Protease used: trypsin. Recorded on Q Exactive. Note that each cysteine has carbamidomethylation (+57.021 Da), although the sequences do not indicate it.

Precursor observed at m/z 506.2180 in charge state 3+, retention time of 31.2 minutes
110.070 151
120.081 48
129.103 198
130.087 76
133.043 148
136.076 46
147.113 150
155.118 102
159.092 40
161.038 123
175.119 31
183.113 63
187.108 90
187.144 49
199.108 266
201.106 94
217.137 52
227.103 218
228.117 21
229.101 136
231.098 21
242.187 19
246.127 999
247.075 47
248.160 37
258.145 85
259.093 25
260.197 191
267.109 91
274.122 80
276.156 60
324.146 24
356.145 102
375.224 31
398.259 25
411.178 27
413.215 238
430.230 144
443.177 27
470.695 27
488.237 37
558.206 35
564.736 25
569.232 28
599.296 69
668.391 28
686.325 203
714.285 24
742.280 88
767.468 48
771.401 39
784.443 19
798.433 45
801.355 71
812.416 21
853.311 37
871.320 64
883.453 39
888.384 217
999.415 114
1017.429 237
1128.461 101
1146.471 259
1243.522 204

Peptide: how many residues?
Peptide length = 12 residues.

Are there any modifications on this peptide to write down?
Nope.

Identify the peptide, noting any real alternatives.
CLPEESDSWHEK [99%]

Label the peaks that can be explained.
- immonium H, 110.070
- y1-H2O, 129.103
- y1-NH3, 130.087
- a1, 133.043
- y1, 147.113
- immonium W, 159.092
- int. PE-CO, 199.108
- int. PE, 227.103
- int. EE-CO, 231.098
- a2, 246.127
- y2-H2O, 258.145
- int. EE, 259.093
- int. HE, 267.109
- b2, 274.122
- y2, 276.156
- int. WH, 324.146
- int. PEE, 356.145
- int. SWH, 411.178
- y3, 413.215
- int. PEES, 443.177
- int. PEESD, 558.206
- y9-H2O++, 564.736
- y4, 599.296
- y5, 686.325
- y6, 801.355
- y7, 888.384
- y8-H2O, 999.415
- y8, 1017.429
- y9-H2O, 1128.461
- y9, 1146.471
- y10, 1243.522

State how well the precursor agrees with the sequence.
The computed m/z is 506.2173; the error is therefore +1.4 ppm.